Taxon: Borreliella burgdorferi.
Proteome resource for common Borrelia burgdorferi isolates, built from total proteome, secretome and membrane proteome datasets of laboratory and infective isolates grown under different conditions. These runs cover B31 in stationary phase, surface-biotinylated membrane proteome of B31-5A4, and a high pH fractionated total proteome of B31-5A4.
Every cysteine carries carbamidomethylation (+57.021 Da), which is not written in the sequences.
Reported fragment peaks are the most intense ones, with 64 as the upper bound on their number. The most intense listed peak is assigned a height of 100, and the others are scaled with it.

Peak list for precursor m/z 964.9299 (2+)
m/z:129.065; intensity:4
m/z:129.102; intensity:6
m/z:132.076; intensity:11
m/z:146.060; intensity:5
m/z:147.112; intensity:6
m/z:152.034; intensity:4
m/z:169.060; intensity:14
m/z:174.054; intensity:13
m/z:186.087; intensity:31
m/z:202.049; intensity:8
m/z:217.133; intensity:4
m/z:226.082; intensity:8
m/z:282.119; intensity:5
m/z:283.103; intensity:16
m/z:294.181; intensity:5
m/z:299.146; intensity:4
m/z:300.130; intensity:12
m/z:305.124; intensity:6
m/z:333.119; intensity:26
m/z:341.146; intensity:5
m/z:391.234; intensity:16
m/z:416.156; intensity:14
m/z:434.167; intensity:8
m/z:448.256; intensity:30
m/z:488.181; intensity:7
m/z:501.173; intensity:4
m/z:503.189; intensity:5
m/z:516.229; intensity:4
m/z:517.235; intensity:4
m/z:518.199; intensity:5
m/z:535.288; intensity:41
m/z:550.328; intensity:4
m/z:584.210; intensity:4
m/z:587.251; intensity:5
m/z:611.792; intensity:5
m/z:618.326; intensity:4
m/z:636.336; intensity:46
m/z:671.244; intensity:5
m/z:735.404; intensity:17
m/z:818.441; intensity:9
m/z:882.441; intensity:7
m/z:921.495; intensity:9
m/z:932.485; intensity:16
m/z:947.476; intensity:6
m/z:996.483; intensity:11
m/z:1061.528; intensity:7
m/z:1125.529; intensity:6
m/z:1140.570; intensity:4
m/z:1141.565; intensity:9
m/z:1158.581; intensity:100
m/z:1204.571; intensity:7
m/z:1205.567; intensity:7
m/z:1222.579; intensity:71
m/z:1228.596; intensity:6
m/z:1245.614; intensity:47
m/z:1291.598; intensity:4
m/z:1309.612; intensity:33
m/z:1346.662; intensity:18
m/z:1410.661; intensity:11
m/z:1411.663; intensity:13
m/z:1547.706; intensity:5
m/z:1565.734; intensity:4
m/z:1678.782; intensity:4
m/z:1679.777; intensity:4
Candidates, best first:
  [Acetyl]-GN[Deamidated]KWTSSENM[Oxidation]VTSGPFK [80%]
  [Acetyl]-GNKWTSSENM[Oxidation]VTSGPFK via the M+1 peak [5%]
The 1 Da shift has two readings: isotope or deamidation.
Fragment matches (top candidate):
y6 636.336
y5 535.288
y4 448.256
y7 735.404
y3 391.234
y9-CH4SO 932.485
y9 996.483
y8-CH4SO 818.441
y8 882.441
y10-CH4SO 1061.528
y1-H2O 129.102
y1 147.112
y10 1125.529
y2 294.181
y6-H2O 618.326